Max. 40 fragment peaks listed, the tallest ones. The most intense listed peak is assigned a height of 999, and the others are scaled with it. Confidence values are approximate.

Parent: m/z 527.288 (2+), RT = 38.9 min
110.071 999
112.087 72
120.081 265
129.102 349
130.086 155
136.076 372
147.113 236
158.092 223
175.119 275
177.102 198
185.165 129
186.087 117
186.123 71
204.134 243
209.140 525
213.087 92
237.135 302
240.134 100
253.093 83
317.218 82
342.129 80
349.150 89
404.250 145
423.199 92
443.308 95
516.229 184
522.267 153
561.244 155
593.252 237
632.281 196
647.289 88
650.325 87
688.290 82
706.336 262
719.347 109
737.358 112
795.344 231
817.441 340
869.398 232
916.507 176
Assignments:
m/z 110.071: Imm-H
m/z 129.102: y1-H2O
m/z 130.086: y1-NH3
m/z 147.113: y1
m/z 186.123: y2-H2O
m/z 204.134: y2
m/z 209.140: a2
m/z 237.135: b2
m/z 317.218: y3
m/z 404.250: y4
m/z 423.199: b4
m/z 522.267: b5
m/z 650.325: b6
m/z 719.347: b7-H2O
m/z 737.358: b7
m/z 817.441: y8
m/z 916.507: y9
Candidate: HVDAVQSLGK
Match probability: 99%
Close rivals: none close
Monoisotopic mass: 1052.5615 Da
Intensity explained: 52%
Backbone bonds with an ion: 8 of 9
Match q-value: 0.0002
Measured neutral mass: 1052.561 Da
Specificity: one end was not made by the enzyme
Order taken from the database: D3-A4

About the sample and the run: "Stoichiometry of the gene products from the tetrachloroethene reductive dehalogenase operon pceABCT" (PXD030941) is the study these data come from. Organism of origin: Dehalobacter restrictus. Protease: trypsin. Instrument used: Orbitrap Exploris 480. Fragmentation used: HCD.